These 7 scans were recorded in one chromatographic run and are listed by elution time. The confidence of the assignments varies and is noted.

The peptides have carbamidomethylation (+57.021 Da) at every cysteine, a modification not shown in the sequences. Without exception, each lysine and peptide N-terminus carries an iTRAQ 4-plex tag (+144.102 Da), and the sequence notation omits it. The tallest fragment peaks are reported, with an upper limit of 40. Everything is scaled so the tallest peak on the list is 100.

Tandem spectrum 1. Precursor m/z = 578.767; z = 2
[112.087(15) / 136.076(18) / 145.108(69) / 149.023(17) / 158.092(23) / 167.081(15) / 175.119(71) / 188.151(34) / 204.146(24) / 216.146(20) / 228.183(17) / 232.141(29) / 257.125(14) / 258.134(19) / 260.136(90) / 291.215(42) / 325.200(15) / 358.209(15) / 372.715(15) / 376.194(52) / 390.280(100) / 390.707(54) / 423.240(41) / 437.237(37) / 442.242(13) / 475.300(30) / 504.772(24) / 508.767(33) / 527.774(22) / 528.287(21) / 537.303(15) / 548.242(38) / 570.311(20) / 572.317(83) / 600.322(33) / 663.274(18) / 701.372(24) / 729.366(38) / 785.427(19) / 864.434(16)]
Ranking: unidentified

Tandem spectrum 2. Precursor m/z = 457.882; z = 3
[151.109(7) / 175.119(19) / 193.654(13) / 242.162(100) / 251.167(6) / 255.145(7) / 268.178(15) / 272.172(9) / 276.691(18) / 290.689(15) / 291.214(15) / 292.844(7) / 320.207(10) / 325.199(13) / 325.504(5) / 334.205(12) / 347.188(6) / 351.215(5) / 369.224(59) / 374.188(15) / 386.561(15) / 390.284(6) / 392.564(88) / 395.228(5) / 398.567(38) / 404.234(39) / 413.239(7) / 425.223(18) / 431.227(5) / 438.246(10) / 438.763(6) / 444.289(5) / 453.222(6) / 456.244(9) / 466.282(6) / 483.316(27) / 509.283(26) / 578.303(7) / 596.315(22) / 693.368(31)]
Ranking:
* RLS[+79.9663]PSAS[+79.9663]PPR (95%)
* RLS[+79.9663]PS[+79.9663]ASPPR (5%)
Too few site-determining ions to place the modification firmly.
Ions assigned (first sequence):
b1^2 151.109
y1 175.119
b3-98^2 242.162
y2-17 255.145
y2 272.172
b4-98^2 290.689
b5-98^2 334.205
y7-98^2 347.188
y3-18 351.215
y3 369.224
b5-18^2 374.188
p-98^3 425.223
y4-98 438.246
b7-98^2 453.222
b3-98 483.316
y5-98 509.283
y6-98 596.315
y7-98 693.368

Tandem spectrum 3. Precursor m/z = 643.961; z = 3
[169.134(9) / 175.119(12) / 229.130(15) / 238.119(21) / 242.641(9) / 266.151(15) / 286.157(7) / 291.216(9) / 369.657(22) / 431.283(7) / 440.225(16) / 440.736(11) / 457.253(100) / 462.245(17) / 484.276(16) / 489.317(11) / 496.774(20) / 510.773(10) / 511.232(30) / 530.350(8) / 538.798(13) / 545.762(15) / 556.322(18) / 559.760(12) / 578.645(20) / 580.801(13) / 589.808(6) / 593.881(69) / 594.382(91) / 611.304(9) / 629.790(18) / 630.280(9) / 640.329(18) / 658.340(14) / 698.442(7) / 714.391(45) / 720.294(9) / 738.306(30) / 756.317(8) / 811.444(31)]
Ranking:
* RNS[+79.9663]SSPVS[+79.9663]PASVPGQR (95%)
Ions assigned:
y1 175.119
y4^2 229.130
b3-98^2 242.641
b4-98^2 286.157
b5-18^2 369.657
y4-17 440.225
y9-98^2 440.736
y4 457.253
b3-98 484.276
b8-98^2 511.232
y11-98^2 538.798
y5 556.322
b9-98^2 559.760
p-98^3 611.304
b5-98 658.340
y7 714.391
b5-18 738.306
b5 756.317
y8 811.444

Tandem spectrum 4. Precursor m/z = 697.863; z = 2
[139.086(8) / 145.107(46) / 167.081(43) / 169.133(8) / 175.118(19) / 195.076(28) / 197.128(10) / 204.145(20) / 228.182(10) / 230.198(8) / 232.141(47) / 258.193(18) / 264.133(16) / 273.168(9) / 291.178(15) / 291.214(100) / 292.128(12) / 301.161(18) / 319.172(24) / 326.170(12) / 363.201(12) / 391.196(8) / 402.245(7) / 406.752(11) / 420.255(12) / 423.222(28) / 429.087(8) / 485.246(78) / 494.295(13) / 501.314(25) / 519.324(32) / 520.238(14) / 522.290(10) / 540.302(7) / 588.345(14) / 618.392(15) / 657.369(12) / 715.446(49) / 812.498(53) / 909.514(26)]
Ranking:
* LVEPGS[+79.9663]PAEK (75%)
Ions assigned:
a1 230.198
b1 258.193
y1 291.214
y2-18 402.245
y2 420.255
y4 588.345
y5-98 657.369

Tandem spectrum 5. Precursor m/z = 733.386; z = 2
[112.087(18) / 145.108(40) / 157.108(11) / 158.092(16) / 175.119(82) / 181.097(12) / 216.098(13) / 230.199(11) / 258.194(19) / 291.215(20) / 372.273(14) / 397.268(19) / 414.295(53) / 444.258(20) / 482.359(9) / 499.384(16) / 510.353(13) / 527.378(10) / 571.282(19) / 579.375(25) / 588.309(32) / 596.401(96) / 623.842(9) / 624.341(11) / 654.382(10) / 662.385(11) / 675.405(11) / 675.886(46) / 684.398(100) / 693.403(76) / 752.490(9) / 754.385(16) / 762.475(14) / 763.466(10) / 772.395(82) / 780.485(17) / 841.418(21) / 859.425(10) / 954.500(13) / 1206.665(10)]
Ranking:
* LRLS[+79.9663]PSPTSQR (98%)
Ions assigned:
immonium R-17 112.087
tag ion 145.108
y1-18 157.108
y1-17 158.092
y1 175.119
int. SQ 216.098
a1 230.199
b1 258.194
b2-17 397.268
b2 414.295
a3 499.384
b3-17 510.353
b3 527.378
y5-17 571.282
y5 588.309
b4-98 596.401
p-98^2 684.398
y7-18 754.385
y7 772.395
b6-98 780.485
y8-98 841.418
y9-98 954.500

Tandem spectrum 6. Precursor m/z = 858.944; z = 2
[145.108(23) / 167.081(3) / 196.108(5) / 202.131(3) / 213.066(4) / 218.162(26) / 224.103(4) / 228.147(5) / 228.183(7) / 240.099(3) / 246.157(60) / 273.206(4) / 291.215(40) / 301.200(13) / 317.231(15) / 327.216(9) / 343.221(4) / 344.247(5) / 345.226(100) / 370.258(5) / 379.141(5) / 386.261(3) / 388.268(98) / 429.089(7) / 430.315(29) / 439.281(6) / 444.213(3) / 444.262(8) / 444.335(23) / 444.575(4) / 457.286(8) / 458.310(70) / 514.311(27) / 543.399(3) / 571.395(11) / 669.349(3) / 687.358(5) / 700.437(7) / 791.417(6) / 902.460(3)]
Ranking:
* TCCSPKYGSPK (35%)
Ions assigned:
tag ion 145.108
a1 218.162
b1 246.157
y1-18 273.206
y1 291.215
y2-18 370.258
y2 388.268
y3-18 457.286
y4-18 514.311

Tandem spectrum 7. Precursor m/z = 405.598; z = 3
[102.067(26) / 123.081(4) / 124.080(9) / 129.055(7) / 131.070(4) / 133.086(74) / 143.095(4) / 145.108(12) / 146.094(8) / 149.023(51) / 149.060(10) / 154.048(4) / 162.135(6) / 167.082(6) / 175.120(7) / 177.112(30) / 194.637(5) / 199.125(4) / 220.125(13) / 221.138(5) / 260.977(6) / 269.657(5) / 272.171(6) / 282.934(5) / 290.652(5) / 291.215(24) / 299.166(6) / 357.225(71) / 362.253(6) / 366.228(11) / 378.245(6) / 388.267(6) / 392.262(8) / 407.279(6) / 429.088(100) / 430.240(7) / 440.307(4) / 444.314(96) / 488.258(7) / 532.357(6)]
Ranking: no confident match

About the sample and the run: Species: Homo sapiens. IMAC phosphopeptide enrichment, iTRAQ labelling (metastatic 116/117, parent 114/115), SCX fractionation, reversed-phase LC-MS/MS on LTQ Orbitrap Velos with HCD or CID fragmentation. Sample conditions: strain: HCT116; material: cells; extract: IMAC phosphopeptide enrichment; itraq mix: metastatic clone (116, 117) and non-metastatic parent clone (114, 115). The peptides result from digestion with trypsin. For these measurements the instrument was LTQ Orbitrap Velos.